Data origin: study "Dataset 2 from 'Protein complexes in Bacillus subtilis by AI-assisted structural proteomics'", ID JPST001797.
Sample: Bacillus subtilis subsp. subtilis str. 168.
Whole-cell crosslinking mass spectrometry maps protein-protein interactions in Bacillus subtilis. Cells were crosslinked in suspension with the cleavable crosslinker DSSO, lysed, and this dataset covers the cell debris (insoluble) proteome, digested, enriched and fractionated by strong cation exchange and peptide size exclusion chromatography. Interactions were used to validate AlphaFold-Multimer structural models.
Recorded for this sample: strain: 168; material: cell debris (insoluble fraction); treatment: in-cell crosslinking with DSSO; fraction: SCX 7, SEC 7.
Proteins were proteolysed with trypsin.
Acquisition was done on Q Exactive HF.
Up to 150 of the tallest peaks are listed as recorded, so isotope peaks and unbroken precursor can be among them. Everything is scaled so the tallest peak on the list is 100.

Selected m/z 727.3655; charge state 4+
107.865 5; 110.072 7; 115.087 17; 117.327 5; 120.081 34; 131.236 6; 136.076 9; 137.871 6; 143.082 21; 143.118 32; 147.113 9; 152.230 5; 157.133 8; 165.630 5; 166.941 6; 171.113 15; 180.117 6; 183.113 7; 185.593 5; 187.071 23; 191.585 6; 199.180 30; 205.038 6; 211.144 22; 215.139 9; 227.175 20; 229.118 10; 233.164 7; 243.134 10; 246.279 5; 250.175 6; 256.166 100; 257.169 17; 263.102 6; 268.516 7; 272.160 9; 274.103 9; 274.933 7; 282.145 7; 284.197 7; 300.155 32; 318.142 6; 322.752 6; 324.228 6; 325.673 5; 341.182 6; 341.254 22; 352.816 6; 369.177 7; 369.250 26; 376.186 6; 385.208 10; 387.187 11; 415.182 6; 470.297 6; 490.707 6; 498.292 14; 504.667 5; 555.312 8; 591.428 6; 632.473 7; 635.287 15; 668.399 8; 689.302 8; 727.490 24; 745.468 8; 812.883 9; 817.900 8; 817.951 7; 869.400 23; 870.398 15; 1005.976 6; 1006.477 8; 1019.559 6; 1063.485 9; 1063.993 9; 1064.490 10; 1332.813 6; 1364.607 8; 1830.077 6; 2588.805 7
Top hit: AALIEGLLDGTIDFIATDHAPHTEEEK
Probability: 0.99
Modified residues: none
Calculated mass: 2905.4345 Da
Explained intensity: 52%
Bonds covered: 13 of 26
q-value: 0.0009
From protein: Dihydroorotase (pyrC, P25995)
Protein positions: 287-313
Observed mass: 2905.433 Da
Residues the ladder does not order: G10-D13, F14-I15, A16-A20, P21-H22, T23-E26
Fragment assignments: 256.166 (b3), 120.081 (F immonium), 300.155 (IEG internal), 369.250 (b4), 869.400 (y7), 341.254 (a4), 143.082 (b2), 115.087 (a2), 257.169 (b3 isotope), 870.398 (y7 isotope), 635.287 (y5), 498.292 (b5), 387.187 (y3-H2O), 1064.490 (y19 2+ 2nd isotope), 272.160 (GTI internal), 1063.993 (y19 2+ isotope), 812.883 (y14 2+), 1063.485 (y19 2+), 274.103 (DGT internal), 147.113 (y1), 555.312 (b6), 668.399 (b7), 1364.607 (y12), 1006.477 (y18 2+ isotope), 284.197 (GLL internal), 110.072 (H immonium), 282.145 (IEG-H2O internal), 1005.976 (y18 2+), 376.186 (IDF internal), 470.297 (a5)